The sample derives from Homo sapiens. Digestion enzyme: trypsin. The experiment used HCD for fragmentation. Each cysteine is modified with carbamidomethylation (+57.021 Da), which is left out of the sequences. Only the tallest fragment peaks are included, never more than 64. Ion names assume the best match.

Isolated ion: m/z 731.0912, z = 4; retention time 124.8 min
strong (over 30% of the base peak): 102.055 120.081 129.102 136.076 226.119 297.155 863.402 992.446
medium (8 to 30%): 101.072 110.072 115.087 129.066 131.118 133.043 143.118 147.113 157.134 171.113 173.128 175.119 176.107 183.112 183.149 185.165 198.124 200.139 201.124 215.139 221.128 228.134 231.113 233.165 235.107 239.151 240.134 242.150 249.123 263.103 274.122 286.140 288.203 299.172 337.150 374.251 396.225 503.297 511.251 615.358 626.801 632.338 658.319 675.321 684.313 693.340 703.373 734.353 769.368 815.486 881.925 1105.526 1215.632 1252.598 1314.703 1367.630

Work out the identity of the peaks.
120.081 [immonium F]; 136.076 [immonium Y]; 129.102 [y1-H2O]; 992.446 [y8]; 863.402 [y7]; 297.155 [int(PQA)]; 102.055 [immonium E]; 703.373 [y6]; 101.072 [immonium Q]; 274.122 [b2]; 632.338 [y5]; 374.251 [y3]; 511.251 [int(PQAVD)]; 299.172 [int(QAV)]; 1105.526 [y9]; 503.297 [y4]; 1367.630 [y11]; 881.925 [y15++]; 133.043 [immonium C(cam)]; 658.319 [int(PQAVDF)]; 147.113 [y1]; 684.313 [y11++]; 396.225 [int(PQAV)]; 1252.598 [y10]; 286.140 [int(AVD)]; 769.368 [y13++]; 693.340 [b5]; 675.321 [b5-H2O]; 626.801 [y10++]

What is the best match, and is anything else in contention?
LCQKYYSSEPQAVDFLECAEEARK (confidence 99%)

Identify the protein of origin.
Plasminogen activator inhibitor 2 (SERPINB2, P05120), residues 144 to 167.